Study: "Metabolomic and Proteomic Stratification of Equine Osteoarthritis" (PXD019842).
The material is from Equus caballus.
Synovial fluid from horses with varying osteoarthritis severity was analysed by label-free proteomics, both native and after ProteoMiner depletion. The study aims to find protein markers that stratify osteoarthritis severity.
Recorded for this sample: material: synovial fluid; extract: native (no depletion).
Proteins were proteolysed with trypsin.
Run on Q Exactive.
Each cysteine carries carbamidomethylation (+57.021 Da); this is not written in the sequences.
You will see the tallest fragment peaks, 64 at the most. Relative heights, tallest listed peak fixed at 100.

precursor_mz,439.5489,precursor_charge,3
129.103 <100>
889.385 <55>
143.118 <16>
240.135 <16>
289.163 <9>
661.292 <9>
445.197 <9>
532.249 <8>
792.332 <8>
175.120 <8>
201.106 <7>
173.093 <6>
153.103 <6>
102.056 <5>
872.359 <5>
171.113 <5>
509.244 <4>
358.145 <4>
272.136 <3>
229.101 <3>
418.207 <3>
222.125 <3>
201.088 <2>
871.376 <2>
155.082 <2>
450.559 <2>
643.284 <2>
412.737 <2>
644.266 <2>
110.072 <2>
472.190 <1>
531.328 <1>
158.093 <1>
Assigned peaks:
m/z 175.120: y1
m/z 289.163: y2
m/z 418.207: y3
m/z 532.249: y4
m/z 661.292: y5
m/z 792.332: y6
m/z 889.385: y7
m/z 445.197: y7++
m/z 509.244: y8++
m/z 171.113: b2
m/z 158.093: y1-NH3
m/z 272.136: y2-NH3
m/z 643.284: y5-H2O
m/z 644.266: y5-NH3
m/z 871.376: y7-H2O
m/z 872.359: y7-NH3
m/z 153.103: b2-H2O
m/z 143.118: a2
m/z 173.093: int. AE-CO
m/z 201.088: int. AE
m/z 201.106: int. PM-CO
m/z 229.101: int. PM
m/z 358.145: int. PME
m/z 472.190: int. PMEN
m/z 102.056: imm. E
ID: VAEKPMENENR
Match probability: 99%
Theoretical neutral mass: 1315.6190 Da
Mass error: +4.4 ppm
Explained intensity: 59%
Cleavages seen: 9 of 10
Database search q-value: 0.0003
Protein: Inter-alpha-trypsin inhibitor heavy chain 4 (ITIH4, A0A3Q2H3F6)
Protein's organism: Equus caballus
Measured neutral mass: 1315.625 Da
Order not shown by the fragments: V1-A2